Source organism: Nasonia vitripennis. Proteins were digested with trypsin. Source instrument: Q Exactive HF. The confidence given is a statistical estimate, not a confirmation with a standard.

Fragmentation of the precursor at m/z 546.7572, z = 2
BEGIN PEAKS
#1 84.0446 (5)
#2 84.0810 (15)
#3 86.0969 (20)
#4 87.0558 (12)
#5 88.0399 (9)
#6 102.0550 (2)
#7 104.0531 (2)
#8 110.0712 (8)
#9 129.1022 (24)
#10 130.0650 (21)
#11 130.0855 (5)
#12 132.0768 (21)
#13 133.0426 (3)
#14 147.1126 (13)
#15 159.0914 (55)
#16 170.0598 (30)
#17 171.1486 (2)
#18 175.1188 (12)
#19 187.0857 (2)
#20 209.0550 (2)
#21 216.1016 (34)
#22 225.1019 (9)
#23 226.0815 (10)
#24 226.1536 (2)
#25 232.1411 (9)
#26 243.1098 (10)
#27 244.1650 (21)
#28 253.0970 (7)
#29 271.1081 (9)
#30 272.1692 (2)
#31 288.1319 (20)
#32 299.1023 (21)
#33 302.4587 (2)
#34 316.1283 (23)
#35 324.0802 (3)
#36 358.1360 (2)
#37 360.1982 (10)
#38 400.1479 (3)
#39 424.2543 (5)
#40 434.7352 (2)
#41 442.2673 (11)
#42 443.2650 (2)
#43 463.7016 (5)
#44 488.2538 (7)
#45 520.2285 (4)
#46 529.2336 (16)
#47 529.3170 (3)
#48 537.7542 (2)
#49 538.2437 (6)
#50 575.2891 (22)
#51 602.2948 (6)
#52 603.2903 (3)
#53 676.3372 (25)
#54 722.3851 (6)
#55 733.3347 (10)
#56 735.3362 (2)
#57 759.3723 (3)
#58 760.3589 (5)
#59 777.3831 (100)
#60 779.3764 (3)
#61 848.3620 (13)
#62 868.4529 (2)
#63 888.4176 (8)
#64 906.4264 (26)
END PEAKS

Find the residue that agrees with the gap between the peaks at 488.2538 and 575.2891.
Difference 87.0353, in line with serine (S) (residue mass 87.0320).

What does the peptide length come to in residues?
Length: 9 residues.

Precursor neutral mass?
The expression (m/z − 1.00728) × 2 evaluates to 1091.500 Da.

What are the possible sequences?
WETTSQQGR
How sure: 99%
Runners-up: none

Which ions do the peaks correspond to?
84.0446 = imm. E-H2O | 102.0550 = imm. E | 159.0914 = imm. W | 175.1188 = y1+ | 232.1411 = y2+ | 288.1319 = a2+ | 316.1283 = b2+ | 360.1982 = y3+ | 488.2538 = y4+ | 537.7542 = p-H2O++ | 538.2437 = p-NH3++ | 575.2891 = y5+ | 676.3372 = y6+ | 759.3723 = y7-H2O+ | 760.3589 = y7-NH3+ | 777.3831 = y7+ | 888.4176 = y8-H2O+ | 906.4264 = y8+

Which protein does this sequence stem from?
LIM zinc-binding domain-containing protein (A0A7M7QIR6), residues 1013 to 1021 (other genes whose proteins hold it: 28).

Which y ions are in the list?
y1, y2, y3, y4, y5, y6, y7 and y8.